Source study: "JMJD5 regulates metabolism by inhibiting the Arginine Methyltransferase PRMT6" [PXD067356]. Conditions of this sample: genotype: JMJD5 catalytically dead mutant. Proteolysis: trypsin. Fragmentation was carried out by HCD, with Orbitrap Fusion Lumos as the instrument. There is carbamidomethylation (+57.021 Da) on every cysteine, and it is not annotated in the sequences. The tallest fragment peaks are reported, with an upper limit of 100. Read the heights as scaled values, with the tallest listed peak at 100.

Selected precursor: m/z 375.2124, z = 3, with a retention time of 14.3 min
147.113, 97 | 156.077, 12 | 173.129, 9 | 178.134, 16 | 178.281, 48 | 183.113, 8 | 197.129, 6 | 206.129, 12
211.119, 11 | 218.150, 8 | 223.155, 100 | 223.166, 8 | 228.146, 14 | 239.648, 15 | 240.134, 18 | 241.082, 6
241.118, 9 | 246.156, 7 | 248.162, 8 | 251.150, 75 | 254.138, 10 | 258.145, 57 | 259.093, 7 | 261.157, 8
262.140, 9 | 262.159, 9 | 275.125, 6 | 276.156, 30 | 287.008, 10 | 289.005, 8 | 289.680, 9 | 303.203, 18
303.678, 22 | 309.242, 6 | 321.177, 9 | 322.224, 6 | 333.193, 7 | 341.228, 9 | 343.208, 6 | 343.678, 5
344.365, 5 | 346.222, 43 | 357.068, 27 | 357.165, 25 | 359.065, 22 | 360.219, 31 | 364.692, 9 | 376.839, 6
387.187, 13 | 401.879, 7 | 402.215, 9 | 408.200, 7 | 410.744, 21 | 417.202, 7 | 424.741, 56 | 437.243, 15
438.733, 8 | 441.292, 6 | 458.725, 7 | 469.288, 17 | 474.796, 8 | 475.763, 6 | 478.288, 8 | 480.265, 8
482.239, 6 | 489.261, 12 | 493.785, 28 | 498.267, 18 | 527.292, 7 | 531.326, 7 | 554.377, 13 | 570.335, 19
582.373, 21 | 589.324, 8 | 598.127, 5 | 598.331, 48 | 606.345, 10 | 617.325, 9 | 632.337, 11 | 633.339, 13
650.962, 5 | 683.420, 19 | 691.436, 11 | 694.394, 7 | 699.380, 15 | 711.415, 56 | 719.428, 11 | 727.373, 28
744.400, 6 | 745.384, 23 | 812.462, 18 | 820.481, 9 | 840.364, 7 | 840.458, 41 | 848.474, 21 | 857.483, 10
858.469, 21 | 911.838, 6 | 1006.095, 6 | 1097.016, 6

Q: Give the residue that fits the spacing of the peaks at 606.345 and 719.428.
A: The interval measures 113.083 and matches leucine or isoleucine (L/I), residue mass 113.084.

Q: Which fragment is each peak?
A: 147.11 [y1]; 276.16 [y2]; 437.24 [y7++]; 493.79 [y8++]; 251.15 [b2]; 478.29 [b4]; 239.65 [b4++]; 606.35 [b5]; 303.68 [b5++]; 719.43 [b6]; 360.22 [b6++]; 848.47 [b7]; 424.74 [b7++]; 489.26 [b8++]; 258.15 [y2-H2O]; 387.19 [y3-H2O]; 589.32 [b5-NH3]; 223.16 [a2]; 691.44 [a6]; 820.48 [a7]; 341.23 [internal LAR]; 469.29 [internal LARQ]; 527.29 [internal RQLE]

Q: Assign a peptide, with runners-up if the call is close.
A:
1. HLARQLEEK | 0.99

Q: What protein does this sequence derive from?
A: MICOS complex subunit MIC19 (CHCHD3, Q9NX63, Homo sapiens), residues 122 to 130; the same sequence is also encoded elsewhere (other genes: 1).

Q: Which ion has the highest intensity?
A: m/z 223.155 is a2: the first 2 residues (HL), charge 1+, minus CO.

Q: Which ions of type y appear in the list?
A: y1, y2, y7 and y8.

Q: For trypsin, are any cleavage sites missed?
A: Missed cleavages: 1; C-terminal to R4.